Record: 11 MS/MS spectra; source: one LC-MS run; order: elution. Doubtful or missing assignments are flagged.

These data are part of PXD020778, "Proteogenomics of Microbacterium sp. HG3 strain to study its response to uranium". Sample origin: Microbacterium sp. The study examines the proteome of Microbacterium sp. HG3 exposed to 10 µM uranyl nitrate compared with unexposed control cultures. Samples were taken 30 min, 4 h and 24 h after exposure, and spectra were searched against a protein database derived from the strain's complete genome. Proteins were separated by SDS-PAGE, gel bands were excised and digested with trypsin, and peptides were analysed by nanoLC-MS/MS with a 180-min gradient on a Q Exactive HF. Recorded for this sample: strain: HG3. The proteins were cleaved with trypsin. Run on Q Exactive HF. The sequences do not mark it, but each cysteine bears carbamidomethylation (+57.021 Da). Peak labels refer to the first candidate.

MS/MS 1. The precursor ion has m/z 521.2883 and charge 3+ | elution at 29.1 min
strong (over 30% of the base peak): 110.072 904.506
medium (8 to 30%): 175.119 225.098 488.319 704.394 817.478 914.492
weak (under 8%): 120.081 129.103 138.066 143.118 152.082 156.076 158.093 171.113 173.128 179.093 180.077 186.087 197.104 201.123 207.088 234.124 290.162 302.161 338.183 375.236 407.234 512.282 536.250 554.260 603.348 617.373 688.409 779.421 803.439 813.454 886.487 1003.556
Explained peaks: 120.081: imm. F | 803.439: y7 | 688.409: y6 | 171.113: b2 | 129.103: y1-H2O | 617.373: y5 | 143.118: a2
Best candidate: LGQNFVVDANTVRK as its M+1 isotope
Conf.: 75%
Next best: n/a

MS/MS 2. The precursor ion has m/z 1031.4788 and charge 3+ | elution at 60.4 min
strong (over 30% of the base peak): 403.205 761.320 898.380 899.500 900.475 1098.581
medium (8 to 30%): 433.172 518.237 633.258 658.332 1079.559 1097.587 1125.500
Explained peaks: 761.320: y6 | 1098.581: b9 isotope | 898.380: y7 | 403.205: y3 | 658.332: b5 | 518.237: y4 | 1097.587: b9 | 1125.500: y9 | 1079.559: b9-H2O | 433.172: PYGD internal | 633.258: y5
Best candidate: CRVIELQPTPYGDCLYNLHQDDNNR as its M+2 isotope
Conf.: 80%
Next best: CRVIELQ[Deamidated]PTPYGDCLYNLHQDDNNR as its M+1 isotope (10%)
Either deamidation, or the instrument picked a heavier isotope.

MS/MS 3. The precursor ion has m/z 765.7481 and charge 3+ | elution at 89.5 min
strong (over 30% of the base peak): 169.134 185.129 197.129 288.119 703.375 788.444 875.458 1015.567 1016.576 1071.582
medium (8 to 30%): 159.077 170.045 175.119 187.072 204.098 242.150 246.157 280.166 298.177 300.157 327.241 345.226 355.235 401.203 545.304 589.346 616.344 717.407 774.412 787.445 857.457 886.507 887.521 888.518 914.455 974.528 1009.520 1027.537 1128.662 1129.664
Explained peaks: 169.134: PV-CO internal | 1071.582: y11 | 875.458: y9 | 197.129: PV internal | 703.375: y7 | 185.129: AI internal | 1027.537: b10 | 774.412: y8 | 175.119: y1 | 242.150: b3 | 545.304: y5 | 298.177: PVT internal | 280.166: PVT-H2O internal | 974.528: y10 | 616.344: y6 | 355.235: b4 | 159.077: AS internal | 246.157: y2 | 327.241: a4 | 300.157: AEV internal | 857.457: y9-H2O | 1009.520: b10-H2O | 345.226: y3
Best candidate: LGAILDDSLEPVPVTASAAEVAR as its M+1 isotope
Conf.: 99%
Next best: n/a
Matched intensity: 64%
Bond coverage: 13 of 22

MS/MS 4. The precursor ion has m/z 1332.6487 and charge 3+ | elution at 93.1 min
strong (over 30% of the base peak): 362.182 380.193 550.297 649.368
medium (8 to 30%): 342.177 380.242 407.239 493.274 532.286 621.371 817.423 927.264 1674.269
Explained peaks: 380.193: b3 | 649.368: b6 | 550.297: b5 | 362.182: b3-H2O | 493.274: b4 | 621.371: a6 | 532.286: b5-H2O | 817.423: y6 | 407.239: HLGV internal
Best candidate: ELHLGVPMVPTTDYINTIAPENEPEFPGDEEVERR as its M+2 isotope
Conf.: 55%
Next best: n/a

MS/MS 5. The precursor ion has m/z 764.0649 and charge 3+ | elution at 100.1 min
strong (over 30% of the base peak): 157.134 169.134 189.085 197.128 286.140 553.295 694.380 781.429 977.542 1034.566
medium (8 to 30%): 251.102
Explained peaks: 1034.566: y10 | 977.542: y9 | 781.429: y7 | 169.134: PV-CO internal | 694.380: y6 | 553.295: b6 | 286.140: b3 | 189.085: TS internal | 197.128: PV internal
Best candidate: PTSPAVNEIEAFGPVSSIVGYR
Conf.: 90%
Next best: n/a
Precursor mass error: +3.8 ppm
Matched intensity: 89%
Bond coverage: 6 of 21

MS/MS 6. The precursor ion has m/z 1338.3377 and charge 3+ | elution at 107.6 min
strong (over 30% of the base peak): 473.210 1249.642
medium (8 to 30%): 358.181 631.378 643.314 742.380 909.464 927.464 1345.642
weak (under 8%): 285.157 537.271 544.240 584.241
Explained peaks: 1249.642: y10 | 473.210: PM[Oxidation]LD internal | 909.464: y7 | 631.378: y5 | 358.181: PM[Oxidation]L internal | 643.314: PM[Oxidation]LDAV internal | 927.464: b9 | 537.271: PNPLD internal | 285.157: b3 | 544.240: PM[Oxidation]LDA internal
Best candidate: GVQPM[Oxidation]LDAVVDYLPNPLDVGSIEAHDPKDYDTIIER as its M+2 isotope
Conf.: 55%
Next best: n/a

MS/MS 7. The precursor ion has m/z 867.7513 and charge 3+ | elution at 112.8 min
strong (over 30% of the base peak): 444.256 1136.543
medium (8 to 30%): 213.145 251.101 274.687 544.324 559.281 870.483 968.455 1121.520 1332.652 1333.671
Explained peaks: 444.256: y4 | 1136.543: y10 | 968.455: y8 | 1332.652: y12 | 559.281: y5
Best candidate: FGSAFGAQVQ[Deamidated]QFPVPAFFDDPATR
Conf.: 15%
Next best: FGSAFGAQ[Deamidated]VQQFPVPAFFDDPATR (15%); FGSAFGAQVQQ[Deamidated]FPVPAFFDDPATR (15%); FGSAFGAQVQQFPVPAFFDDPATR as its M+1 isotope (15%)
Either deamidation, or the instrument picked a heavier isotope.

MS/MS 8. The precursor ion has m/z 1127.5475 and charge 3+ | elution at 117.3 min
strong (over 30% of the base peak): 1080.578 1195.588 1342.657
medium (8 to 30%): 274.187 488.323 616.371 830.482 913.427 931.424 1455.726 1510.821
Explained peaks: 1342.657: y11 | 1080.578: y9 | 1195.588: y10 | 830.482: y7 | 488.323: y4 | 1455.726: y12 | 931.424: b10 | 274.187: y2 | 913.427: b10-H2O | 616.371: y5
Best candidate: VSVQGSGMGQPSM[Oxidation]AIYANELFDSYDVQTIVR as its M+2 isotope
Conf.: 80%
Next best: n/a

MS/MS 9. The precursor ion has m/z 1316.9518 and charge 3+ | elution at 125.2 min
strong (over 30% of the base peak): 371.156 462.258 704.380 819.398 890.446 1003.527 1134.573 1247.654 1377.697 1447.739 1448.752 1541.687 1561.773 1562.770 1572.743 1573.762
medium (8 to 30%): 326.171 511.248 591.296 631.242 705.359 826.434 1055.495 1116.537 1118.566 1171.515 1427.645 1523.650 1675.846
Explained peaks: 1562.770: y14 isotope | 1134.573: y10 | 890.446: y8 | 1003.527: y9 | 1541.687: b15 | 1561.773: y14 | 819.398: y7 | 1448.752: y13 isotope | 462.258: y4 | 1247.654: y11 | 704.380: y6 | 371.156: PASD internal | 1447.739: y13 | 1427.645: b14 | 1055.495: b10 | 1523.650: b15-H2O | 631.242: PASDME internal | 591.296: y5
Best candidate: GFADDDVVHVDGTVNPASDMETINAELMLADLETVDK as its M+2 isotope
Conf.: 75%
Next best: GFADDDVVHVDGTVNPASDMETIN[Deamidated]AELMLADLETVDK as its M+1 isotope (15%)
Either deamidation, or the instrument picked a heavier isotope.

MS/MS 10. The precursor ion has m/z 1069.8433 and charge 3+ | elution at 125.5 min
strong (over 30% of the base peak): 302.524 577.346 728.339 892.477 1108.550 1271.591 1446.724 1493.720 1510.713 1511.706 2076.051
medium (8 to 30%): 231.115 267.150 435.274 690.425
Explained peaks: 1511.706: y14 isotope | 1108.550: y10 | 1510.713: y14 | 728.339: b7-NH3 | 577.346: y5 | 892.477: y8 | 1271.591: b12-NH3 | 1493.720: y14-NH3 | 435.274: y3 | 690.425: y6
Best candidate: QFNAGNIISDEVFFNPGTM[Oxidation]SESDIAAFLR as its M+1 isotope
Conf.: 45%
Next best: n/a

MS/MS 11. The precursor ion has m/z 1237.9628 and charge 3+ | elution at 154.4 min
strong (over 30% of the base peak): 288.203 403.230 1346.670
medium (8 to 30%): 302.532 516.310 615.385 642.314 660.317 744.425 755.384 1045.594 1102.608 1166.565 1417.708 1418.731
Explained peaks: 288.203: y2 | 1346.670: y12 | 403.230: y3 | 516.310: y4 | 1102.608: y10 | 1417.708: y13 | 660.317: b7 | 744.425: y6 | 1045.594: y9 | 642.314: b7-H2O | 755.384: b8-H2O | 615.385: y5
Best candidate: TGTDATLITYGAMVSTALQAADAAADEGTSLEVIDLR
Conf.: 90%
Next best: n/a
Precursor mass error: +12.6 ppm
Matched intensity: 86%
Bond coverage: 10 of 36